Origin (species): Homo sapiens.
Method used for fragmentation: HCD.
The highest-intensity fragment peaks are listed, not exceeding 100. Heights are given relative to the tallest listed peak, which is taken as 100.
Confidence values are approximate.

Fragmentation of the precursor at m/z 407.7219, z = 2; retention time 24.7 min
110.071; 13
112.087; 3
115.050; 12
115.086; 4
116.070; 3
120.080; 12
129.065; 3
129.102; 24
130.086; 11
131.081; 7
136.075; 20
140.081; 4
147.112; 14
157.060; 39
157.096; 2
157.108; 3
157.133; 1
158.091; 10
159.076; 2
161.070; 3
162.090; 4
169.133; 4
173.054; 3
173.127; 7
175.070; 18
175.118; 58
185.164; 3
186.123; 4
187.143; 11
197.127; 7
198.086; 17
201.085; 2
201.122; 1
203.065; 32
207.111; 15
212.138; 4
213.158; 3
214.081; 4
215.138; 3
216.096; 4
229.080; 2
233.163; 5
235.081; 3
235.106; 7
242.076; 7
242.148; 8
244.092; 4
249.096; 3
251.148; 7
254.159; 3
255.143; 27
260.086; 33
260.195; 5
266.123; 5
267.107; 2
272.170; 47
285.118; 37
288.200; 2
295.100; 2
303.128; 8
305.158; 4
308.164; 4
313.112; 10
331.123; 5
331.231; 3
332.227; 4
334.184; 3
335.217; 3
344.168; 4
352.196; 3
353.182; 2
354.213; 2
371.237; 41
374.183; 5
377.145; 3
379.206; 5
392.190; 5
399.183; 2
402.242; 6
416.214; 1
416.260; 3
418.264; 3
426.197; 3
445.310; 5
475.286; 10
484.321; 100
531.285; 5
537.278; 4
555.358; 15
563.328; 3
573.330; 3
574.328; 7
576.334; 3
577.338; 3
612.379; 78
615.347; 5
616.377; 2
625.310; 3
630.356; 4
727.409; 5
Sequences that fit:
- SDGALVPR (confident)
PTMs: none
Ions assigned: y4 484.321 | y6 612.379 | y1 175.118 | y2 272.170 | y3 371.237 | b3 260.086 | b2 203.065 | y2-NH3 255.143 | a2 175.070 | y5 555.358 | y1-NH3 158.091 | b4-H2O 313.112 | GAL internal 242.148 | a4 303.128 | VP internal 197.127 | b3-H2O 242.076 | b4 331.123 | y7 727.409 | DGA internal 244.092 | VP-CO internal 169.133 | LV-CO internal 185.164 | DG internal 173.054 | GA internal 129.065 | y1-H2O 157.108 | y2-H2O 254.159 | imm R-NH3 112.087 | b5-H2O 426.197 | LV internal 213.158 | y3-NH3 354.213